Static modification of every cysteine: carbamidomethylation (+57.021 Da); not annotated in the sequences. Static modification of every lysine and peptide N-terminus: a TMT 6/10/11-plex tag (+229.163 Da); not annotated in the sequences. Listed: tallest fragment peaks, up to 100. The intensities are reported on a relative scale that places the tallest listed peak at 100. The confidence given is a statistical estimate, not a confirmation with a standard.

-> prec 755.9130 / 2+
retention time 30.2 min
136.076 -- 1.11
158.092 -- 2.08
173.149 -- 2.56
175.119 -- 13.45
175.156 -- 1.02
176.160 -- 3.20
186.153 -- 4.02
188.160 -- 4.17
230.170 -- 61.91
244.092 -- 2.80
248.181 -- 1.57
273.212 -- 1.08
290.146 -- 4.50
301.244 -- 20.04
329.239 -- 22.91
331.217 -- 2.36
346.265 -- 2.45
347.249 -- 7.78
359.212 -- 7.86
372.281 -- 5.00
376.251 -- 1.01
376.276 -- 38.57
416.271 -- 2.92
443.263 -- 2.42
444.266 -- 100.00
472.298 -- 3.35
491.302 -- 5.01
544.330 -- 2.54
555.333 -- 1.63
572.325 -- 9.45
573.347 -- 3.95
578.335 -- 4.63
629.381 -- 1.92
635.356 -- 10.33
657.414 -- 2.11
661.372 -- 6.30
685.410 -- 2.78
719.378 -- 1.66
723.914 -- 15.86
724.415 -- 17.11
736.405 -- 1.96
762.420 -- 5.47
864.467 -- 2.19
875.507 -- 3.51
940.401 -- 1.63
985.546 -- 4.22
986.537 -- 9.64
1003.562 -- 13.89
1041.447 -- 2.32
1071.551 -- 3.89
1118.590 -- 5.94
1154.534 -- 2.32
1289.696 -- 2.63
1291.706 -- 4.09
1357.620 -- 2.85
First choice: VN[+0.9840]QITM[+15.9949]SDK
How sure: 0.99
Precursor mass error: +0.0 ppm
Matched intensity: 74%
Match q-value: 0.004
Protein: Nebulin (Neb, A0A571BF58)
Taxon: Mus musculus
Measured neutral mass: 1509.811 Da
Order taken from the database: T5-M6
Assigned peaks: 376.28 y1, 491.30 y2, 578.34 y3, 329.24 b1, 444.27 b2, 572.33 b3, 685.41 b4, 661.37 y4-CH4SO, 762.42 y5-CH4SO, 875.51 y6-CH4SO, 1003.56 y7-CH4SO, 1118.59 y8-CH4SO, 1071.55 b8-CH4SO, 301.24 a1, 416.27 a2, 544.33 a3, 657.41 a4, 723.91 prec-CH4SO++, 244.09 int(N[+0.9840]Q), 230.17 intact tag, 724.42 prec-CH4SO++ isotope

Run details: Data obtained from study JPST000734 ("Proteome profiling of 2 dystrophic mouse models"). Species: Mus musculus. Conditions of this sample: strain: C57BL/6 background; material: tibialis anterior muscle; health: mixed: healthy and Duchenne muscular dystrophy models; time: 80 weeks of age; multiplexed genotypes: wild type, mdx, mdx52 (3 mice each); fraction: IEF fraction 16. The protease used was trypsin. Instrument: Q Exactive; fragmentation: HCD.